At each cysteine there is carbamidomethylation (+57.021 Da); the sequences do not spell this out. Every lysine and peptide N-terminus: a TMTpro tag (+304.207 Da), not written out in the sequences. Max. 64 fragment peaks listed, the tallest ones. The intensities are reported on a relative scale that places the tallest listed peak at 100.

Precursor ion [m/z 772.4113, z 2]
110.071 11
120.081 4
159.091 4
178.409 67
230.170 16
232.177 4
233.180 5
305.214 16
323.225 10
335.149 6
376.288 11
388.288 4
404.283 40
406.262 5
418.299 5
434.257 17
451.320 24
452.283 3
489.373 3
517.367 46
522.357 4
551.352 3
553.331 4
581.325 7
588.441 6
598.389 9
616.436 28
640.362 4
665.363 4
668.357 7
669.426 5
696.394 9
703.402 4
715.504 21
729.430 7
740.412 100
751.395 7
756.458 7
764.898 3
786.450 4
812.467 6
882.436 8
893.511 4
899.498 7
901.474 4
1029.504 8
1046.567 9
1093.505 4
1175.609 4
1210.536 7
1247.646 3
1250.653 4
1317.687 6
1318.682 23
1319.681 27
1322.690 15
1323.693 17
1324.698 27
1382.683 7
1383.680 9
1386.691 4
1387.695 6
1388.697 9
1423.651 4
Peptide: EFSM[Oxidation]MFK (0.90)
Modified residues: oxidation on M4
Calculated monoisotopic mass: 1542.8072 Da
Precursor error: +0.6 ppm
Matched intensity: 33%
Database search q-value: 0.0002
From protein: Spectrin alpha chain, non-erythrocytic 1 (SPTAN1, Q13813)
Taxon: Homo sapiens
Precursor neutral mass: 1542.808 Da
Order not shown by the fragments: none
Peak annotations:
| m/z | ion |
|---|---|
| 451.32 | y1 |
| 598.39 | y2 |
| 729.43 | y3 |
| 434.26 | b1 |
| 581.33 | b2 |
| 668.36 | b3 |
| 1093.51 | b6 |
| 812.47 | y4-64 |
| 899.50 | y5-64 |
| 1046.57 | y6-64 |
| 751.40 | b4-64 |
| 882.44 | b5-64 |
| 1029.50 | b6-64 |
| 406.26 | a1 |
| 553.33 | a2 |
| 640.36 | a3 |
| 740.41 | parent-64^2 |
| 120.08 | F immonium |
| 305.21 | tag ion |

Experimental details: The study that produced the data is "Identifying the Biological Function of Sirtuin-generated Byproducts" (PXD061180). Species of origin: Homo sapiens. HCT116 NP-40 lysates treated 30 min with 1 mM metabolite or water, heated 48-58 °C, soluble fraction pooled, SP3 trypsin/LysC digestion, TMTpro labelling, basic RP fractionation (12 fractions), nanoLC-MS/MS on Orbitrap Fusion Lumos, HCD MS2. Sample conditions: strain: HCT116; material: cell lysate; extract: soluble fraction after 48-58 °C heat gradient; multiplexed treatments: water control, O-acetyl-ADP-ribose, ADP-ribose, nicotinamide, NAD, AMP (1 mM each). Digestion protease: trypsin. Fragmentation: HCD; instrument: Orbitrap Fusion Lumos.